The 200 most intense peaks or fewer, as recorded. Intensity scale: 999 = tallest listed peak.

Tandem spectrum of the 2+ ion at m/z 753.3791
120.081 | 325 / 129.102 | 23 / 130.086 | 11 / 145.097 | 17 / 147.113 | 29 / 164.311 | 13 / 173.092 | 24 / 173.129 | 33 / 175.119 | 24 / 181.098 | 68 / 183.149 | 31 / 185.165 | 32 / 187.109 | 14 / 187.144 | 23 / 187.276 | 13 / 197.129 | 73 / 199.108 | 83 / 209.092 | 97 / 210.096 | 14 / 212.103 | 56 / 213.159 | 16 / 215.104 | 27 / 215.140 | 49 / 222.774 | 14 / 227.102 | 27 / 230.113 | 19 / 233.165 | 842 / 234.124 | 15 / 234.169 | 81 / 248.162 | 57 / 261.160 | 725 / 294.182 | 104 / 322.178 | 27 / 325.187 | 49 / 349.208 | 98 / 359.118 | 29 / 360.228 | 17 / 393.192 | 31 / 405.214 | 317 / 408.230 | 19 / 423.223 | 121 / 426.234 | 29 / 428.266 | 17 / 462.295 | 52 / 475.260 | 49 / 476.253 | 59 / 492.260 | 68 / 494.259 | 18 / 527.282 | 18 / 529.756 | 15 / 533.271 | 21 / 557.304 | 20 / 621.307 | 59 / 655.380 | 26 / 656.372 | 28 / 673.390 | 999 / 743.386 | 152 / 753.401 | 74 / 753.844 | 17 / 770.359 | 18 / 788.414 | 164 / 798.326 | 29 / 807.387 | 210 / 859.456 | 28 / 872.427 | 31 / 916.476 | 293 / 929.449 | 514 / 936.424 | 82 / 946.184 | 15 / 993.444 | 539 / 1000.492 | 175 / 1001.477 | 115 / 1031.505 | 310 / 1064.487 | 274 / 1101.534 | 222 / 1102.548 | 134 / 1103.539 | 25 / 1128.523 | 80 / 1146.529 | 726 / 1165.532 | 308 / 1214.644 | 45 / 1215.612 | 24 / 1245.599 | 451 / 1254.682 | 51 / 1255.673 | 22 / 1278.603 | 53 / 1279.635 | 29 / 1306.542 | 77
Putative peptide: FLVDN(+0.98)GADPNLTTK (prob. 0.99)
Chemical formula: C66H104N16O24; Monoisotopic mass: 1504.7409 Da; Explained intensity: 56%; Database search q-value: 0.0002; Precursor neutral mass: 1504.744 Da; Residues whose order the peaks leave open: F1-L2, P9-N10
Assignments: Imm-F (120.081); y1-H2O (129.102); y1-NH3 (130.086); y1 (147.113); int(LV-CO) (185.165); int(VD-CO) (187.109); int(LT-CO) (187.144); int(LT-H2O) (197.129); int(PN) (212.103); int(LV) (213.159); int(VD) (215.104); int(LT) (215.140); a2 (233.165); a2 M+1 (234.169); y2 (248.162); b2 (261.160); int(PNL) (325.187); y3 (349.208); int(DN(+0.98)GA) (359.118); b3 (360.228); int(PNLT) (426.234); y4 (462.295); b4 (475.260); int(PNLTT) (527.282); y6-H2O (655.380); y6-NH3 (656.372); y6 (673.390); y7 (788.414); y8 (859.456); y9 (916.476); y10 (1031.505); y11-H2O (1128.523); y11 (1146.529); y12 (1245.599)

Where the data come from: Organisms in this study: Spodoptera frugiperda and Trichoplusia ni. Conditions of this sample: strain: High Five; material: cells; extract: tryptic peptides, high pH reversed-phase prefractionated; method: MaxQuant Andromeda peak list, HCD FTMS. The sample was digested using trypsin. Processing: isotope clusters collapsed and converted to charge 1; other peaks left as measured.